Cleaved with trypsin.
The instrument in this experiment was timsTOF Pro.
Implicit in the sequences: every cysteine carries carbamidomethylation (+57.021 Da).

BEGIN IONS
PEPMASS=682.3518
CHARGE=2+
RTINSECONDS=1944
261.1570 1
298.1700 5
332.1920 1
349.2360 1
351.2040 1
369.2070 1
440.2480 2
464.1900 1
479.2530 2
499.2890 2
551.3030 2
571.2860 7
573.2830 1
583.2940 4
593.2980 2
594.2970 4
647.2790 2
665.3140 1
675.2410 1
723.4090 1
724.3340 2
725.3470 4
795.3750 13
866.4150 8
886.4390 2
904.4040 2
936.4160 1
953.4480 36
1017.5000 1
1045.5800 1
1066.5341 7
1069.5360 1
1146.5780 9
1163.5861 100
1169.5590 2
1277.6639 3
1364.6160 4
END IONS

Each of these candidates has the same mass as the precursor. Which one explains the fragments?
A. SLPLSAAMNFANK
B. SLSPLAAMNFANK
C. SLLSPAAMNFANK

Candidate A, SLPLSAAMNFANK.

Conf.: confident, 99%
Interpreted peaks:
y2 261.1570
y3 332.1920
internal-PLSAA 440.2480
y4 479.2530
internal-PLSAAM 571.2860
y11-H2O^2+ 573.2830
y5 593.2980
y6 724.3340
y7 795.3750
y8 866.4150
y9-NH3 936.4160
y9 953.4480
y10 1066.5341
y11-NH3 1146.5780
y11 1163.5861